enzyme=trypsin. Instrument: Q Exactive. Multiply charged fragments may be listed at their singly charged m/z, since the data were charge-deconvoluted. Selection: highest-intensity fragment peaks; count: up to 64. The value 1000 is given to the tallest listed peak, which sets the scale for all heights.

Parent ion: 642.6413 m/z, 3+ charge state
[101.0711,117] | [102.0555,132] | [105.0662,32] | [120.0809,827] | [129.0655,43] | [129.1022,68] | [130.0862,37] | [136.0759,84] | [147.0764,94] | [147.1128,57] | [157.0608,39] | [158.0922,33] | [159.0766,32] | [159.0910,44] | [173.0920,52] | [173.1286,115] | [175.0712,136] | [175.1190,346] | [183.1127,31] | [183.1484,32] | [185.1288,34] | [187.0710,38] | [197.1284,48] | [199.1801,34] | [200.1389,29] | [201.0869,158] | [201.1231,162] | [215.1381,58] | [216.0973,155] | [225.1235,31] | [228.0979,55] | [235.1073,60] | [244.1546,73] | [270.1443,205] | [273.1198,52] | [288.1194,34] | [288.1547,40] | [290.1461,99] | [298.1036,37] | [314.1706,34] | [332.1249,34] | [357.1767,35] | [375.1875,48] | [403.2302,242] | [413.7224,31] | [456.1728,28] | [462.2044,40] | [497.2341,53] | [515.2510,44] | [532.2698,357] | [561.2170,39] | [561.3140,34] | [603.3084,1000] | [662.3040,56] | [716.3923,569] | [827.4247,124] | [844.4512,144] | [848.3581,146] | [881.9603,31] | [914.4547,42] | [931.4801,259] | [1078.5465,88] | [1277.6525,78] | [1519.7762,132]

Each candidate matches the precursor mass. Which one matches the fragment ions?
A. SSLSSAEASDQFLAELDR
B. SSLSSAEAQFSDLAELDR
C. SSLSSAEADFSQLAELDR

C, that is, SSLSSAEADFSQLAELDR. Tally of matched b and y ions: 10 for A, 10 for B and 14 for C.

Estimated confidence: 99%
Peaks accounted for:
101.0711  immonium Q
102.0555  immonium E
120.0809  immonium F
147.0764  a2
157.0608  b2-H2O
158.0922  y1-NH3
159.0766  int SA
173.0920  int AE-CO
173.1286  int SL-CO
175.0712  b2
175.1190  y1
183.1127  int SL-H2O
185.1288  int LA
187.0710  int AD
201.0869  int AE
201.1231  int SL
216.0973  int SQ
235.1073  int FS
270.1443  b3-H2O
273.1198  y2-NH3
288.1194  int SAE
288.1547  b3
290.1461  y2
314.1706  int LAE
357.1767  b4-H2O
375.1875  b4
403.2302  y3
413.7224  y7-H2O^2+
515.2510  b6-H2O
532.2698  y4
603.3084  y5
662.3040  b7
716.3923  y6
827.4247  y7-NH3
844.4512  y7
848.3581  b9
914.4547  y8-NH3
931.4801  y8
1078.5465  y9